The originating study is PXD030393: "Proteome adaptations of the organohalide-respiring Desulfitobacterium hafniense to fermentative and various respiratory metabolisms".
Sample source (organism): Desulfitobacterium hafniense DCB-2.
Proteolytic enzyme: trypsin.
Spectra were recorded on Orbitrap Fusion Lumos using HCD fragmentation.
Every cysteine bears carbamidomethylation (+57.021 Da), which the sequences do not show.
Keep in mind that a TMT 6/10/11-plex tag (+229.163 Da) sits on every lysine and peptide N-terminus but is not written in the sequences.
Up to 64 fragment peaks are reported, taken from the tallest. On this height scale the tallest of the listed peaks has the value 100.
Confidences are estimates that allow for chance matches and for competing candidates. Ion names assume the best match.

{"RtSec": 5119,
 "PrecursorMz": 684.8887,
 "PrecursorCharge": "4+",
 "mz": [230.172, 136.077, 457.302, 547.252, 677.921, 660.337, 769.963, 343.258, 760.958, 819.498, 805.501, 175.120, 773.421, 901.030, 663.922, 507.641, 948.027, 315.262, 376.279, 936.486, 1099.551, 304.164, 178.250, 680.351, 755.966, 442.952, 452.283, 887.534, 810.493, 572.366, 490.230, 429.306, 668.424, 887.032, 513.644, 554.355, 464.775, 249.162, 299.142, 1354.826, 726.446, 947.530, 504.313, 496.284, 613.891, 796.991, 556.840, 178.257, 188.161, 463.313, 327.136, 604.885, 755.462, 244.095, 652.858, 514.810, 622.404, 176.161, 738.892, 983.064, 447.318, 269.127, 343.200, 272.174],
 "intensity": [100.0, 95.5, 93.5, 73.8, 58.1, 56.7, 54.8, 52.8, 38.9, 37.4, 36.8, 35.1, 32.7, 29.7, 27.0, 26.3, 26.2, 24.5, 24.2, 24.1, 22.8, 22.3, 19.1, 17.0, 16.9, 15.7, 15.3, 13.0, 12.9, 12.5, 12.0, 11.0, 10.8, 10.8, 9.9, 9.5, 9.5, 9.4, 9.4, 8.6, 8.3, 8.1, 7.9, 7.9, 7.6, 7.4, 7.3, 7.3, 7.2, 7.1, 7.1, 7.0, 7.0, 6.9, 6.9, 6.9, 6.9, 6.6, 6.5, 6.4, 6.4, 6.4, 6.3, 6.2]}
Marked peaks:
| m/z | ion |
|---|---|
| 175.120 | y1 |
| 304.164 | y2 |
| 490.230 | y4 |
| 547.252 | y5 |
| 660.337 | y6 |
| 773.421 | y7 |
| 936.486 | y8 |
| 1099.551 | y9 |
| 613.891 | b7^2+ |
| 1354.826 | b8 |
| 677.921 | b8^2+ |
| 452.283 | b8^3+ |
| 726.446 | b9^2+ |
| 769.963 | b10^2+ |
| 513.644 | b10^3+ |
| 819.498 | b11^2+ |
| 901.030 | b12^2+ |
| 604.885 | b7-18^2+ |
| 760.958 | b10-18^2+ |
| 810.493 | b11-18^2+ |
| 244.095 | internal GGE |
| 299.142 | internal YY-28 |
| 327.136 | internal YY |
| 136.077 | Y immonium |
| 230.172 | whole tag |
Proposed sequence: RKPELGSQPSVYYLIGGEER, probability 99%
Modifications: only the fixed ones
Chemical formula: C117[13C]8H200N30[15N]2O36
Calculated mass: 2735.5012 Da
Mass error: +8.9 ppm
Matched intensity: 57%
Bonds covered: 12 of 19
Organism: Desulfitobacterium hafniense
Measured neutral mass: 2735.526 Da
Order not shown by the fragments: R1-S7, G17-E18